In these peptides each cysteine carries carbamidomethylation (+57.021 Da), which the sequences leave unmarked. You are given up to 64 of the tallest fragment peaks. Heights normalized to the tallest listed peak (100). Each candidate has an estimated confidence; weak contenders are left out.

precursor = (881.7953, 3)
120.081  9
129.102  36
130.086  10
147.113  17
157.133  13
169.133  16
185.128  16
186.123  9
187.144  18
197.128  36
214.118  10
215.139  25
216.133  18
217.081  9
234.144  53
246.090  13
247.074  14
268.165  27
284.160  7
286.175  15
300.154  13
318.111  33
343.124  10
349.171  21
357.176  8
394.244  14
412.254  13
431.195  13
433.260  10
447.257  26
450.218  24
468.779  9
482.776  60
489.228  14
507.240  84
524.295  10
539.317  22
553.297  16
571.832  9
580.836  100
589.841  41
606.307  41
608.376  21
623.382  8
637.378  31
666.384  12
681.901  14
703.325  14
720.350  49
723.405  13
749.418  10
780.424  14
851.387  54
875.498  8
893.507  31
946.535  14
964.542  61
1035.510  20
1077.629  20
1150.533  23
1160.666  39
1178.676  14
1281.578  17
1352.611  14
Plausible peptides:
- (+26)-LGSKPVDGLALTLAMDALMNVGTDSK (confidence 90%)
Modified residues: an acetaldehyde adduct on the N-terminus | Calculated monoisotopic mass: 2642.3659 Da | Intensity explained: 94% | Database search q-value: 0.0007 | Organism: Treponema denticola
Peak annotations:
y1-18 129.102
y1-17 130.086
y1 147.113
int. LA-28 157.133
a2 169.133
int. LA 185.128
int. NV-28 186.123
int. LT-28 187.144
b2 197.128
int. NV 214.118
int. LT 215.139
y2-18 216.133
int. TD 217.081
y2 234.144
int. MN 246.090
int. MD 247.074
int. ALT-18 268.165
b3 284.160
int. ALT 286.175
int. DAL 300.154
int. AMD 318.111
y3 349.171
int. DGLA 357.176
b4-18 394.244
b4 412.254
int. LAMD 431.195
b9(2+) 447.257
y4 450.218
b10(2+) 482.776
y5-18 489.228
y5 507.240
b11(2+) 539.317
int. PVDGLA 553.297
b12-18(2+) 580.836
b12(2+) 589.841
y6 606.307
b6 608.376
b13-18(2+) 637.378
b14(2+) 681.901
y7-17 703.325
y7 720.350
b7 723.405
b8 780.424
y8 851.387
b9-18 875.498
b9 893.507
b10-18 946.535
b10 964.542
y10 1035.510
b11 1077.629
y11 1150.533
b12-18 1160.666
b12 1178.676
y12 1281.578
y13 1352.611

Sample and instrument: The specimen is from Treponema denticola ATCC 35405. Experimental condition: strain: ATCC 35405. The protease here was trypsin. Analysis was carried out on Q Exactive.